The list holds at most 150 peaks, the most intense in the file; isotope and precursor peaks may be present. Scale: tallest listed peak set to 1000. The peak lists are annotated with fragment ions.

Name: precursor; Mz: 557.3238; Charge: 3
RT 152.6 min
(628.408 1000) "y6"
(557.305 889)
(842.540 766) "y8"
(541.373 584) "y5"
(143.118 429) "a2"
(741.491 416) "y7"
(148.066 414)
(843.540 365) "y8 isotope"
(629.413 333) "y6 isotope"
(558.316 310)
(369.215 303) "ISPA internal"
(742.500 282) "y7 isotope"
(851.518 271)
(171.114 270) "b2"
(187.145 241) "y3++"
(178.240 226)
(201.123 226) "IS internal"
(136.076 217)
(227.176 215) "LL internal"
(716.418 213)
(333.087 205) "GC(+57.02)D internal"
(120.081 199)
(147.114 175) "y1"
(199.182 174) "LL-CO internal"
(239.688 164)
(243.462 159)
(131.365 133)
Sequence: GLVGC(+57.02)DLLTISPALLK (confidence 0.90)
Molecular formula: C75H132N18O22S
Error: +0.7 ppm
Share of listed intensity explained: 65%
Cleavages seen: 7 of 15
Observed mass: 1668.950 Da
Order not fixed by the main ion series: G1-L2, V3-L8, P12-A13

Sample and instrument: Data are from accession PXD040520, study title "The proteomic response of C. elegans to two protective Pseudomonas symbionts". Organism(s): Caenorhabditis elegans. The sample was digested using trypsin. Fragment spectra were generated by HCD and measured on Orbitrap Fusion Lumos.